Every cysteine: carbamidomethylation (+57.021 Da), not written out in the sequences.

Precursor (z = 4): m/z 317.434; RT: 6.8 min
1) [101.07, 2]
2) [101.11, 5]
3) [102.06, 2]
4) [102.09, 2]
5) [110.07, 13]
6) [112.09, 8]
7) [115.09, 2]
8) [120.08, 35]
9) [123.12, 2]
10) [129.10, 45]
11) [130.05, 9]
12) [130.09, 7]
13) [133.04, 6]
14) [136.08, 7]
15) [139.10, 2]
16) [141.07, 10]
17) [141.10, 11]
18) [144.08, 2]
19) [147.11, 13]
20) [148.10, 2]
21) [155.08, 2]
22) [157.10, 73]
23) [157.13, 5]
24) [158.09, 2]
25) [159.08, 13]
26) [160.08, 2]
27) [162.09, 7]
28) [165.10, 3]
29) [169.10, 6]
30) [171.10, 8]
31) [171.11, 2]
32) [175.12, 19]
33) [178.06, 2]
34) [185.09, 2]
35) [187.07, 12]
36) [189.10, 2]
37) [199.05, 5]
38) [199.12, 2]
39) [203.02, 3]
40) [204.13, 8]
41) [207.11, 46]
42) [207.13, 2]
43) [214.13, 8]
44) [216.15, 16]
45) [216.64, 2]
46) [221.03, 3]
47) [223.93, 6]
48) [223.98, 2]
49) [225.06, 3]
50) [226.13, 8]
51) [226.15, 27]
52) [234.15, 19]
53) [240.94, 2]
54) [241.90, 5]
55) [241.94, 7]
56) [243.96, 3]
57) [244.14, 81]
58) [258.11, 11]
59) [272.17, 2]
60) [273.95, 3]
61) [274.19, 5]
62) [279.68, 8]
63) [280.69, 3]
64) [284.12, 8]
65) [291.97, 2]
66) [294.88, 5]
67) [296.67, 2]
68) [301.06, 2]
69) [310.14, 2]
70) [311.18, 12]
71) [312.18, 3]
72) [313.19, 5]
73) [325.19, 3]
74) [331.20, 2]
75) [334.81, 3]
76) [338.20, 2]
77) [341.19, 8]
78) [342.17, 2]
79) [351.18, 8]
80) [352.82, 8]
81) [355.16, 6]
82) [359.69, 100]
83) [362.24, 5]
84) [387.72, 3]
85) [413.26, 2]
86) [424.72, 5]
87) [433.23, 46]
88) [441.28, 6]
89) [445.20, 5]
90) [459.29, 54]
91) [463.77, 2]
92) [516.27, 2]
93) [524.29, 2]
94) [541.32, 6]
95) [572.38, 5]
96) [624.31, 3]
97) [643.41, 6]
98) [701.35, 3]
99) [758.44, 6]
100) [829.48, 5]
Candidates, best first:
1) RSPPADAIPKSK [99%]
Calculated monoisotopic mass: 1265.7092 Da | Matched intensity: 36% | Bonds covered: 10 of 11 | Taxon: Homo sapiens | Precursor neutral mass: 1265.707 Da | Order not fixed by the main ion series: R1-S2
Annotated peaks:
147.11	y1
234.15	y2
362.24	y3
459.29	y4
572.38	y5
643.41	y6
758.44	y7
829.48	y8
463.77	y9(2+)
244.14	b2
341.19	b3
171.10	b3(2+)
624.31	b6
129.10	y1-H2O
130.09	y1-NH3
441.28	y4-H2O
226.13	b2-H2O
162.09	b3-H2O(2+)
216.15	a2
258.11	internal-ADA
284.12	internal-PAD
313.19	internal-PKS
355.16	internal-PADA
101.11	K immonium
112.09	R-NH3 immonium

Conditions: The origin of the sample is Homo sapiens. Sample details: material: ejaculated spermatozoa. The peptides come from proteins digested with trypsin. Frag. method: HCD.